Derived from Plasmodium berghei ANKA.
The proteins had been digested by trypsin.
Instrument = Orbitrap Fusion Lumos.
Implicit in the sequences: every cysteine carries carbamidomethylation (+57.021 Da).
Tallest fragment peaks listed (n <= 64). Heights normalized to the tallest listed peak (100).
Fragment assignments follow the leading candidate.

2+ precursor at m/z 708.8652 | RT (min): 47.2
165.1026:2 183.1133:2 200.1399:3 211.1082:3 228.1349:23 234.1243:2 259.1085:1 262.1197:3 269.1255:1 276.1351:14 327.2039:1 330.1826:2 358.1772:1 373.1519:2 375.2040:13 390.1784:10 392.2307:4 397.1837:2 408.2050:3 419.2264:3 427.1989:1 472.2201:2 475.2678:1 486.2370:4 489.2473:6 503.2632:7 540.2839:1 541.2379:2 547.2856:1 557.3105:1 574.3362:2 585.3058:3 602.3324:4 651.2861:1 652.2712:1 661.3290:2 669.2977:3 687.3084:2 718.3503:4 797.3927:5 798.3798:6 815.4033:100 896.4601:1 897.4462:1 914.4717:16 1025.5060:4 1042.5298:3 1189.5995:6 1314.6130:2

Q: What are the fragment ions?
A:
815.4033	y8
228.1349	b2
914.4717	y9
276.1351	FQ internal
375.2040	b3
390.1784	NFQ internal
503.2632	b4
798.3798	y8-NH3
1189.5995	y11
489.2473	NFQV internal
797.3927	y8-H2O
718.3503	y7
486.2370	b4-NH3
1025.5060	y10-NH3
602.3324	b5
1042.5298	y10
585.3058	b5-NH3
200.1399	a2
419.2264	y4
408.2050	y8²⁺
262.1197	NF internal
211.1082	b2-NH3
397.1837	PGNQ internal
661.3290	y6
234.1243	NF-CO internal
541.2379	PGNQGS internal
574.3362	a5
358.1772	b3-NH3
547.2856	y5
896.4601	y9-H2O
269.1255	PGN internal
897.4462	y9-NH3
475.2678	a4

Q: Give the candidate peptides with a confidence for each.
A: INFQVPGNQGSQK
Reliability: 0.99

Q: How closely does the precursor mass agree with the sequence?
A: Referenced to the computed m/z of 708.8651, the error is +0.1 ppm.

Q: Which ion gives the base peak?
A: m/z 815.4033 is assigned as y8, that is, the last 8 residues (PGNQGSQK), charge 1+.